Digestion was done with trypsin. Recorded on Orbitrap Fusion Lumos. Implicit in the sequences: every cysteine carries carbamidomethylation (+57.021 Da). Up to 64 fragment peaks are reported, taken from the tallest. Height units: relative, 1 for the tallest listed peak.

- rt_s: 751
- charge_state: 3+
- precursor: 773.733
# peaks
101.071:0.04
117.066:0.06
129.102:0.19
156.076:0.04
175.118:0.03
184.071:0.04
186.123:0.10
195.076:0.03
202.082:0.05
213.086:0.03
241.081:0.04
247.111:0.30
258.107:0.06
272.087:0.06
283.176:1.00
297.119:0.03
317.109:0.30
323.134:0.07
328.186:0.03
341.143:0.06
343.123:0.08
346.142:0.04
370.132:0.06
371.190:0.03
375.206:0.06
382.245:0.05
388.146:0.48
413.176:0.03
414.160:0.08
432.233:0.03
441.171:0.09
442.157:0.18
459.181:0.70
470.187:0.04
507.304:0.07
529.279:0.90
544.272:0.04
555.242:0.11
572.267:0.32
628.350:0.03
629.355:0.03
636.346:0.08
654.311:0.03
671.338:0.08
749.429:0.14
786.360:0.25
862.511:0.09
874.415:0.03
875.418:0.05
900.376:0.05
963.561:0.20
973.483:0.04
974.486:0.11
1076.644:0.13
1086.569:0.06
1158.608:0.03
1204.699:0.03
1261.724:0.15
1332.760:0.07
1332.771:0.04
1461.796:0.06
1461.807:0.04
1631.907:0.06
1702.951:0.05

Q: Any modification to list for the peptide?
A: No, there is none to report.

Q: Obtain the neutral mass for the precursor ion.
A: From (m/z − 1.00728) × 3 we get 2318.177 Da.

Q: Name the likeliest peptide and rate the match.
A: ETQEEAGIEAGQLTIIEGFKR [0.99]

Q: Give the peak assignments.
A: y1+ at 175.118 | y4+ at 507.304 | y5+ at 636.346 | y6+ at 749.429 | y7+ at 862.511 | y8+ at 963.561 | y9+ at 1076.644 | y10+ at 1204.699 | y11+ at 1261.724 | y12+ at 1332.760 | y13+ at 1461.807 | y15+ at 1631.907 | y16+ at 1702.951 | y20-H2O++ at 1086.569 | b2-H2O+ at 213.086 | b3-H2O+ at 341.143 | b4-H2O+ at 470.187 | immonium Q at 101.071

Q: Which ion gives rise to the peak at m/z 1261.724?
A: At m/z 1261.724 the ion is y11+, which denotes the last 11 residues (GQLTIIEGFKR), charge 1+.

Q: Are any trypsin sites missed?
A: n = 1; after K20.

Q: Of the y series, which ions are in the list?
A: y1, y4, y5, y6, y7, y8, y9, y10, y11, y12, y13, y15 and y16.